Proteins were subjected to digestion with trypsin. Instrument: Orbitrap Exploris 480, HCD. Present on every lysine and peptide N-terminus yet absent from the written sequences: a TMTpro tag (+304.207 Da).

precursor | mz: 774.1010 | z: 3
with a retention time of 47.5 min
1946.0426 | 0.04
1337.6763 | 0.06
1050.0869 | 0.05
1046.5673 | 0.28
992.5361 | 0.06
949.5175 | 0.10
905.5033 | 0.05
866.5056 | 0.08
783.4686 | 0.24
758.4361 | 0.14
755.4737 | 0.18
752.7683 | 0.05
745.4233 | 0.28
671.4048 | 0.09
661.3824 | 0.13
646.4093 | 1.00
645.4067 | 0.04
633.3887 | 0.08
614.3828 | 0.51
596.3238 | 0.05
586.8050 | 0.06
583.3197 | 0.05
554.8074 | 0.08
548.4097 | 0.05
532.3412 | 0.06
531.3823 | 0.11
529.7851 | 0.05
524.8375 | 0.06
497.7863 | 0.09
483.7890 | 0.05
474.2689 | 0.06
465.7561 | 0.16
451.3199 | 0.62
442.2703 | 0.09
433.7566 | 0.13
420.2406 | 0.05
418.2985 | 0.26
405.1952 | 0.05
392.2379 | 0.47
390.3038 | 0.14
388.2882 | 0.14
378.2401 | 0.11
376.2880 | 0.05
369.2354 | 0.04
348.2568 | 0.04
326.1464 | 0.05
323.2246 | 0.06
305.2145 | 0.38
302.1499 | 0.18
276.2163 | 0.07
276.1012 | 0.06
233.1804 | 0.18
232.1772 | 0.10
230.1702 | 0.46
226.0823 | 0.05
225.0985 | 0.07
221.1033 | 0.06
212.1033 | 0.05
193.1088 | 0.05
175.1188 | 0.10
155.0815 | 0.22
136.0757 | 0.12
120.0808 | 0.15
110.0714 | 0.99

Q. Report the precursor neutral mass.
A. Taking the proton mass 1.00728 off the m/z and then multiplying by 3 gives 2319.281 Da.

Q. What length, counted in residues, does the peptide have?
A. 12 residues in total.

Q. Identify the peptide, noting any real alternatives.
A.
  M[Oxidation]KVELCSFSGYK	very strong, 99%

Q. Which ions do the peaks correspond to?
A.
y1 451.3199
y2 614.3828
y3 671.4048
y4 758.4361
y5 905.5033
y6 992.5361
y9 1337.6763
parent-64^3 752.7683
imm(F) 120.0808
imm(Y) 136.0757
whole tag 305.2145

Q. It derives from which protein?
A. Large ribosomal subunit protein eL24 (RPL24, P83731), residues 1 to 12.

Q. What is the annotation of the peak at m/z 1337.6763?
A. You are looking at y9 at m/z 1337.6763, which corresponds to the last 9 residues (ELCSFSGYK), charge 1+.

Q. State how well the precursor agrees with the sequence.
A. The deviation from the calculated m/z of 774.1002 is +1.0 ppm.

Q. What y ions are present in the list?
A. y1, y2, y3, y4, y5, y6 and y9.